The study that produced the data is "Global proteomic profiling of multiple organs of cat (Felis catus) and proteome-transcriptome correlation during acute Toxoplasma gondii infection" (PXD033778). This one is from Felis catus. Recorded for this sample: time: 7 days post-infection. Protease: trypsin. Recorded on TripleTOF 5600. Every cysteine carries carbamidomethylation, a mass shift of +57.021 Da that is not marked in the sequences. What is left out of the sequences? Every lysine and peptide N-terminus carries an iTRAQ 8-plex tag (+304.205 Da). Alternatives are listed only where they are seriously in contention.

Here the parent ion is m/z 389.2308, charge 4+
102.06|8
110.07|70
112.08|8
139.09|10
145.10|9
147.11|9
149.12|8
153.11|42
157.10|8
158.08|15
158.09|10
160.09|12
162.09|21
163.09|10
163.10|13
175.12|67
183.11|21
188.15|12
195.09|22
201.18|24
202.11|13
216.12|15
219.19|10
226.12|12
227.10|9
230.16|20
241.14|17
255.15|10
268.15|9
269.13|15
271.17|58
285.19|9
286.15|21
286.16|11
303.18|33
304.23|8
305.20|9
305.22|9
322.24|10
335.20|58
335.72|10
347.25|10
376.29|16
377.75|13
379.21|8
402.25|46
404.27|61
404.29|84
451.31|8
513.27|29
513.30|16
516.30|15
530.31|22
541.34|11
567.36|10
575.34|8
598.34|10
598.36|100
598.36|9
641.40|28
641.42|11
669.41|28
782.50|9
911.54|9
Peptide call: VHGAIELQVQR, probability 0.99
Mods: only the fixed ones
Formula: C61[13C]7H116N21[15N]O19
Calculated mass: 1552.8992 Da
Intensity explained: 53%
Bond coverage: 9 of 10
Taxon: Felis catus
Precursor neutral mass: 1552.894 Da
Order not shown by the fragments: I5-E6
Peak identities: E immonium at 102.06, H immonium at 110.07, y1-NH3 at 158.09, y1 at 175.12, b2²⁺ at 271.17, y2-NH3 at 286.15, y2 at 303.18, b4²⁺ at 335.20, a1 at 376.29, int. HGAI at 379.21, y3 at 402.25, b1 at 404.29, y4-NH3 at 513.27, y4 at 530.31, b2 at 541.34, b3 at 598.36, a4 at 641.40, b4 at 669.41, b6 at 911.54